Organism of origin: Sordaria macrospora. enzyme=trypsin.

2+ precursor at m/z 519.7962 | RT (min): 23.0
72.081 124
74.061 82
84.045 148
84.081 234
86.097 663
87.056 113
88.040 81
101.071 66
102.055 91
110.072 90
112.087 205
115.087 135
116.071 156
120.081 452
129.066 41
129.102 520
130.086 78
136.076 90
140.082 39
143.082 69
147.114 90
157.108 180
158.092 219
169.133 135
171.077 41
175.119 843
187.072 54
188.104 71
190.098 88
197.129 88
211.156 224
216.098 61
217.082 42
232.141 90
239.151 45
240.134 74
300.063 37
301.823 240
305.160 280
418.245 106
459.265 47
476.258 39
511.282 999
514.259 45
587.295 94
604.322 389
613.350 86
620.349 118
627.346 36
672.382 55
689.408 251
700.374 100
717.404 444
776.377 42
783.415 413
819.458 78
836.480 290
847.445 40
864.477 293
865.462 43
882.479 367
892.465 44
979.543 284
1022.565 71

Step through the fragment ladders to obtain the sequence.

For precursor m/z 519.7962 and charge 2+: neutral mass 1037.578 Da.

Reading from the C-terminal end, the y series starts at water plus a proton (19.018):
y1 175.119: +156.101 = R
y? 620.349: +445.230 = a gap, left open
y? 783.415: +163.066 = Y
y? 882.479: +99.064 = V
Gap from the last y ion to MH+: 156.11 = R

b-ion series, N-terminus onward, starting at 1.007 (a proton):
b? 476.258: +475.251 = a gap, left open
b? 604.322: +128.064 = Q
b? 717.404: +113.082 = L/I
b? 864.477: +147.073 = F
MH+ minus water minus the last b ion: 156.10 = R

Given the precursor mass, the b ion at 476.258 and the y ion at 620.349 break bonds that are 57.01 apart: G

Assigned peptide RVYGQLFR, theoretical mass 1037.577 Da. Telling L from I takes more than these masses.

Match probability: 99%
Fragment matches: 175.119 y1, 620.349 y5, 783.415 y6, 882.479 y7, 476.258 b4, 604.322 b5, 717.404 b6, 864.477 b7, 157.108 y1-H2O, 158.092 y1-NH3, 305.160 y2-NH3, 418.245 y3-NH3, 865.462 y7-NH3, 239.151 b2-NH3, 587.295 b5-NH3, 700.374 b6-NH3, 847.445 b7-NH3, 689.408 a6, 836.480 a7, 511.282 prec-NH3++, 72.081 imm(V), 84.045 imm(Q-NH3), 86.097 imm(L/I), 101.071 imm(Q), 112.087 imm(R-NH3), 120.081 imm(F), 136.076 imm(Y)